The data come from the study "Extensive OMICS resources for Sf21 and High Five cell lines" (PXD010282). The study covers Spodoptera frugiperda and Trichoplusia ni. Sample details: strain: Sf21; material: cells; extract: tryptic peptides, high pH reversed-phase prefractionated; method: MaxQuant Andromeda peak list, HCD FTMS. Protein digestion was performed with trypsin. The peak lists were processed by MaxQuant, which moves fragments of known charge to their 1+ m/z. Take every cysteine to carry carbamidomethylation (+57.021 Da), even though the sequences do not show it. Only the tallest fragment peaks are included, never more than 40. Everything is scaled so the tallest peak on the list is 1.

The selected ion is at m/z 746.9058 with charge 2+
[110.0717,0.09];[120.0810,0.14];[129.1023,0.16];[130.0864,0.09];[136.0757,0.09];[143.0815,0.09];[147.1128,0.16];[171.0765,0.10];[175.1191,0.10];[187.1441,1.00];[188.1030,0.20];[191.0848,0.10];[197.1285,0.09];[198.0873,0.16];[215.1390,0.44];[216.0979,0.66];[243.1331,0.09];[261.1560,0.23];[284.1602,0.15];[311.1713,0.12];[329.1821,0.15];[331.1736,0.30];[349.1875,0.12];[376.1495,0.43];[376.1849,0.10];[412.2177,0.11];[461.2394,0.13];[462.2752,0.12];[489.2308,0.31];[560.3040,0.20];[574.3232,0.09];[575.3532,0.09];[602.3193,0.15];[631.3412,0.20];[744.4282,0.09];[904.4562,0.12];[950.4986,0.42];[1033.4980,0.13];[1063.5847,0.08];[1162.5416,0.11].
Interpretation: TLSQLPYDILW[Oxidation]K (0.90)
Formula: C71H109N15O20; Calculated mass: 1491.7973 Da; Error: -0.2 ppm; Matched intensity: 59%; Precursor neutral mass: 1491.797 Da
Peak identities: 129.1023 -> y1-H2O, 130.0864 -> y1-NH3, 136.0757 -> imm. Y, 147.1128 -> y1, 187.1441 -> a2, 197.1285 -> b2-H2O, 215.1390 -> b2, 284.1602 -> b3-H2O, 311.1713 -> internal LSQ-H2O, 329.1821 -> internal LSQ, 331.1736 -> y2-H2O, 349.1875 -> y2, 376.1495 -> internal PYD, 412.2177 -> b4-H2O, 462.2752 -> y3, 489.2308 -> internal LPYD, 575.3532 -> y4, 602.3193 -> internal PYDIL, 950.4986 -> y7, 1063.5847 -> y8